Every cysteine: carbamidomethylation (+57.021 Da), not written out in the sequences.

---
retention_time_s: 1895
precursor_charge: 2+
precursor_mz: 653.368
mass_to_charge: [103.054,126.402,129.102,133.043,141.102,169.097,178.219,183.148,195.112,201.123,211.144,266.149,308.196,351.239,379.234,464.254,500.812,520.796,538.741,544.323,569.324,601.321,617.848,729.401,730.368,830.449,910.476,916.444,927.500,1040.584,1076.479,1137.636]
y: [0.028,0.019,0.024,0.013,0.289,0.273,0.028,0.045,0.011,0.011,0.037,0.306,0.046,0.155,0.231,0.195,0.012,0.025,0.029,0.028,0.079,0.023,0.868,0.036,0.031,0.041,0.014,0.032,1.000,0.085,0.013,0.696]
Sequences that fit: {"APPLPTGQLAAGGR": "99%"}
Mods: none | Chemical formula: C57H96N18O17 | Calculated monoisotopic mass: 1304.7201 Da | Explained intensity: 94% | Cleavages seen: 7 of 13 | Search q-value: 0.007
Ion assignments: 927.500: y10; 617.848: y13²⁺; 1137.636: y12; 266.149: b3; 141.102: a2; 169.097: b2; 379.234: b4; 464.254: y10²⁺; 351.239: a4; 1040.584: y11; 569.324: y12²⁺; 308.196: int(PPL); 183.148: int(PL-CO); 830.449: y9; 211.144: int(PL); 729.401: y8; 544.323: y6; 520.796: y11²⁺; 910.476: y10-NH3; 195.112: int(PP)

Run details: Conditions of this sample: run type: standard; material: synthetic tryptic peptide pool. Mass spectrometer Orbitrap Fusion ETD, fragmentation HCD. These are synthetic peptides, not a digest.